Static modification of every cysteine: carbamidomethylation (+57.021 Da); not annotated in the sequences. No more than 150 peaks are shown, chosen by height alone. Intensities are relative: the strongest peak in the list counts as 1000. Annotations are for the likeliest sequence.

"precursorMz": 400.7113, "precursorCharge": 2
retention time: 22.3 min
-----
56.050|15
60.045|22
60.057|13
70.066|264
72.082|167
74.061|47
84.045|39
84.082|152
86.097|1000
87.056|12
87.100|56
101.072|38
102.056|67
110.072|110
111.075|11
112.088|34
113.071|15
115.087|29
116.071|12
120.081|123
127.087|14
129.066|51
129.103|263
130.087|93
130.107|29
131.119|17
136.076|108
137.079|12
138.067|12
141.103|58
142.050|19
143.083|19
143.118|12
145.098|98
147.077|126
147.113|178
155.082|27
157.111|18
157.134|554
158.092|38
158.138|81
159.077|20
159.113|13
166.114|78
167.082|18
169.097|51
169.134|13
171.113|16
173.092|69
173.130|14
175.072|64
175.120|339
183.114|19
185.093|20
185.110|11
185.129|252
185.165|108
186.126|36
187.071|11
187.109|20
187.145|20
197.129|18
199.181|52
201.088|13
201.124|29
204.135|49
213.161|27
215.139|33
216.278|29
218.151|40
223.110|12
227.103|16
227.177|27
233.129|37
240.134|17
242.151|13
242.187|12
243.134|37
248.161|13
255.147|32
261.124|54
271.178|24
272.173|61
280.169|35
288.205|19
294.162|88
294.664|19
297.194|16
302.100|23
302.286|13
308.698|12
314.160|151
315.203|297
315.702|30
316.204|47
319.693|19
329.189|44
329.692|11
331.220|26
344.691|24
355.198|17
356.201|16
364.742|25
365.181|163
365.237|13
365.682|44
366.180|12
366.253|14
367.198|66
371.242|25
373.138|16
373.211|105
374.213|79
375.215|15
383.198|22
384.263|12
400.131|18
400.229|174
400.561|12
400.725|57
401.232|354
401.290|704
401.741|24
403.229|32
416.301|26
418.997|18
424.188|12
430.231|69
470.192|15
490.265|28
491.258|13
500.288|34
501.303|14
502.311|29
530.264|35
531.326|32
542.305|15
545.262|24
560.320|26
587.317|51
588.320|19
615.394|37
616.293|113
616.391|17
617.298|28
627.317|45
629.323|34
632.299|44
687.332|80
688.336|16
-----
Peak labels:
147.11	y1
218.15	y2
315.20	y3
430.23	y4
545.26	y5
616.29	y6
687.33	y7
185.13	b2
129.10	y1-18
130.09	y1-17
201.12	y2-17
297.19	y3-18
157.13	a2
115.09	int. AA-28
141.10	int. PA-28
143.08	int. AA
159.08	int. AD-28
169.10	int. PA
187.07	int. AD
302.10	int. ADD
373.14	int. AADD
70.07	immonium P
84.08	immonium K-17
86.10	immonium L/I
87.10	immonium L/I iso1
130.11	y1-18 iso1
158.14	a2 iso1
316.20	y3 iso1
617.30	y6 iso1
688.34	y7 iso1
Putative peptide: LAADDPAK
Estimated probability: 0.99
Molecular formula: C34H57N9O13; Error: +0.6 ppm; Backbone bonds with an ion: 7 of 7; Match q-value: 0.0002; Protein match: N/a (Esi_0071_0117, D7G662); Location: 240-247; Protein's organism: Ectocarpus siliculosus

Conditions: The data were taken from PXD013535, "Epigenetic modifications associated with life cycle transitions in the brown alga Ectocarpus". The sample comes from Ectocarpus siliculosus. Recorded for this sample: strain: Ec32; material: histones from isolated nuclei; extract: acid-extracted histones, SDS-PAGE gel band, protease digest. Digestion enzyme: trypsin. Spectra were recorded on Q Exactive HF-X using HCD fragmentation.